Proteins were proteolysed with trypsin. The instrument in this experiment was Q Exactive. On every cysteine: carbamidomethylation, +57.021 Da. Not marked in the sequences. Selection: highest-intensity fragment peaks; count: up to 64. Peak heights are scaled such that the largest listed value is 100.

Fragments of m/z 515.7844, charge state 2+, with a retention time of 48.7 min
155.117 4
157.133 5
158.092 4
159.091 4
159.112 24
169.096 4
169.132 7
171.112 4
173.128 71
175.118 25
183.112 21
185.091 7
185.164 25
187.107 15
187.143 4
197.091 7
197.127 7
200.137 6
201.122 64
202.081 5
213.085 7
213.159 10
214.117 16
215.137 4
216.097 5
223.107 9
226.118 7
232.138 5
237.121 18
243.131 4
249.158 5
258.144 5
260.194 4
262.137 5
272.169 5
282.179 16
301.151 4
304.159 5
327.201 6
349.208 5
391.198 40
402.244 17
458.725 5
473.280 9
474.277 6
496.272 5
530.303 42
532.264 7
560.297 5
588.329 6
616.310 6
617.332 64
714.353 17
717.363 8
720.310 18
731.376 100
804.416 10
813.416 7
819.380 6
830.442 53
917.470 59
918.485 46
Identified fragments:
175.118  y1
232.138  y2
402.244  y4
473.280  y5
530.303  y6
617.332  y7
731.376  y8
830.442  y9
917.470  y10
201.122  b2
158.092  y1-NH3
714.353  y8-NH3
813.416  y9-NH3
183.112  b2-H2O
282.179  b3-H2O
173.128  a2
159.112  int(SV-CO)
169.096  int(SV-H2O)
171.112  int(GL)
187.107  int(SV)
202.081  int(NS)
214.117  int(VN)
216.097  int(SGA)
301.151  int(SVN)
Proposed peptide: ISVNSGAGLGR
Conf.: firm, 99%
Elemental formula: C42H75N15O15 | Monoisotopic mass: 1029.5567 Da | Precursor error: -2.4 ppm | Intensity explained: 65% | Backbone bonds with an ion: 9 of 10 | Measured neutral mass: 1029.554 Da